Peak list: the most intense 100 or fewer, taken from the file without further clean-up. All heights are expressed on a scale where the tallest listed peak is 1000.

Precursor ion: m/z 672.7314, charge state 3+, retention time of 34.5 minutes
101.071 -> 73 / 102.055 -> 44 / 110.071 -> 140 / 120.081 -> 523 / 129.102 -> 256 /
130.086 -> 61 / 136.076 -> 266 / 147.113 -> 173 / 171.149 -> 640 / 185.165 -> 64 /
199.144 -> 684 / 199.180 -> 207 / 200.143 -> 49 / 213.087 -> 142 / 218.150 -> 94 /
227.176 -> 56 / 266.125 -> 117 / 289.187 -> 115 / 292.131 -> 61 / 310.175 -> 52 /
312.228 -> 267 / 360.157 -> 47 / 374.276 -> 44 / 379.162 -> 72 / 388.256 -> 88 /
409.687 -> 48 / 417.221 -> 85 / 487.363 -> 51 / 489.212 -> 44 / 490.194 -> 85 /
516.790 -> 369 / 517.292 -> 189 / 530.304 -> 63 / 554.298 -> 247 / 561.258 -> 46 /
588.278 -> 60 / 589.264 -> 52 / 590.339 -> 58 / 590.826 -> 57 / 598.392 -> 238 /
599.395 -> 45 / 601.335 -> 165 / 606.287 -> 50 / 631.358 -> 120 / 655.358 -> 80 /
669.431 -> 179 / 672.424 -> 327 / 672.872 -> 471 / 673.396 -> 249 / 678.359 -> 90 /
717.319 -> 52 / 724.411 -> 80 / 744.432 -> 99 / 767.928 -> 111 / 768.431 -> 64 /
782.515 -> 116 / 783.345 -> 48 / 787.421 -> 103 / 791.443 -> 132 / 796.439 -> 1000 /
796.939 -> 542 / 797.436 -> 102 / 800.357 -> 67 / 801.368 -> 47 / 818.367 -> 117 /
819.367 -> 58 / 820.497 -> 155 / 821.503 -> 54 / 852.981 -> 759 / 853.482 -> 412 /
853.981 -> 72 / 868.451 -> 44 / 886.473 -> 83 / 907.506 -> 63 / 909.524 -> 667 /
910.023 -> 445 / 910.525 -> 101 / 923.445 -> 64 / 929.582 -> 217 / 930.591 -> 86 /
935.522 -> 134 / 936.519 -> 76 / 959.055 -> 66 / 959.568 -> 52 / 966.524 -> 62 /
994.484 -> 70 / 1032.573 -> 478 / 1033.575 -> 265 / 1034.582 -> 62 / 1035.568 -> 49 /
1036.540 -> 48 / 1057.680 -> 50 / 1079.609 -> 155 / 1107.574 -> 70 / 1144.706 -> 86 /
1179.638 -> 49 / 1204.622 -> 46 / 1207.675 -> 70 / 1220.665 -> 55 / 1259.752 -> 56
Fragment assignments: {"147.113": "y1 +K", "218.150": "y2 +A", "289.187": "y3 +A", "388.256": "y4 +V", "598.392": "y6 +PI", "669.431": "y7 +A", "782.515": "y8 +L", "929.582": "y9 +F", "1057.680": "y10 +K", "1144.706": "y11 +S", "724.411": "y14++ +STD", "767.928": "y15++ +S", "796.439": "y16++ +G", "852.981": "y17++ +I", "909.524": "y18++ +I", "959.055": "y19++ +V", "199.144": "b2 +VV", "312.228": "b3 +I", "129.102": "y1-H2O", "130.086": "y1-NH3", "171.149": "a2", "199.180": "II-CO internal", "227.176": "II internal", "120.081": "imm. F", "599.395": "y6 13C", "768.431": "y15++ 13C", "796.939": "y16++ 13C", "797.436": "y16++ 13C2", "853.482": "y17++ 13C", "853.981": "y17++ 13C2", "910.023": "y18++ 13C", "910.525": "y18++ 13C2", "930.591": "y9 13C"}
Best hit: VVIIGSSTDSKFLAPIVAAK (99%)
PTMs: none | Calculated monoisotopic mass: 2015.1667 Da | Intensity explained: 55% | Bonds covered: 16 of 19
Looks chimeric with: QSYQVETFPDFGELKVK, 3+, precursor 672.35. Ions: y3 374.276, b3 379.162, y4 487.363, b5 606.287, y7 820.497, y8 935.522, y9 1032.573, y10 1179.638

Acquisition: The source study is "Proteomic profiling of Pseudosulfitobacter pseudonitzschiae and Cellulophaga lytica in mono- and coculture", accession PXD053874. Organisms in this study: Cellulophaga lytica and Pseudosulfitobacter pseudonitzschiae. Recorded for this sample: material: cells from agar colonies; medium: RMAR agar (1.2% agar). The sample was digested using trypsin. Instrument used: Orbitrap Exploris 480. Fragmentation used: HCD.